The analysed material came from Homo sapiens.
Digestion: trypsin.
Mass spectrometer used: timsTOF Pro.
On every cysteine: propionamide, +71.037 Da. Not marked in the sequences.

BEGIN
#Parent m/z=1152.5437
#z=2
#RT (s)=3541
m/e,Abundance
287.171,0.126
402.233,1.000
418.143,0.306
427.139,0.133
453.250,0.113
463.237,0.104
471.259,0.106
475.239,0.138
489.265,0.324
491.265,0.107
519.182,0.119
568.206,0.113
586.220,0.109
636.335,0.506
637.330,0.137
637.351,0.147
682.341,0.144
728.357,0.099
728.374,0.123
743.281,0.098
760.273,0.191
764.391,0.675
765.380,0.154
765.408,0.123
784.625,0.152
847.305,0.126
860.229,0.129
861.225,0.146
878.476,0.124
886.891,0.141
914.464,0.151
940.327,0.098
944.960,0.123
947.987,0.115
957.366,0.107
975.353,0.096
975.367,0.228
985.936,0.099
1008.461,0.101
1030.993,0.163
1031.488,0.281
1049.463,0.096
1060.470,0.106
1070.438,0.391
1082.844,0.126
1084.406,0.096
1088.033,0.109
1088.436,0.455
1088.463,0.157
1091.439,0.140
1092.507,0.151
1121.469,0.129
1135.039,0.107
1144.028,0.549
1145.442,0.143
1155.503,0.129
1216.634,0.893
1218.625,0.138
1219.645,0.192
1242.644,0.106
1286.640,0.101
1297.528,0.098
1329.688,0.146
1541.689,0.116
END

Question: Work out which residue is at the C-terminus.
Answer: Lysine, K.

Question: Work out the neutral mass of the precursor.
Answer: (m/z − 1.00728) × 2 = 2303.073 Da.

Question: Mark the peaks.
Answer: 287.171: y3-H2O+, 402.233: y4+, 418.143: b3+, 471.259: y5-H2O+, 489.265: y5+, 586.220: b5+, 636.335: y6+, 728.374: int. PQNIQF, 760.273: b6+, 764.391: y7+, 847.305: b7+, 957.366: b8-H2O+, 975.367: b8+, 1030.993: y18++, 1031.488: y18++ 13C, 1070.438: b9-H2O+, 1088.033: y19++, 1088.463: b9+, 1144.028: parent-NH3++, 1216.634: y11+

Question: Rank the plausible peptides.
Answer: ENCPACSQLPQNIQFSPSAK - 99%

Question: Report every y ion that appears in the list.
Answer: y4, y5, y6, y7, y11, y18 and y19.

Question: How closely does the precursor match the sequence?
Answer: A theoretical m/z of 1152.5410 puts the error at +2.3 ppm.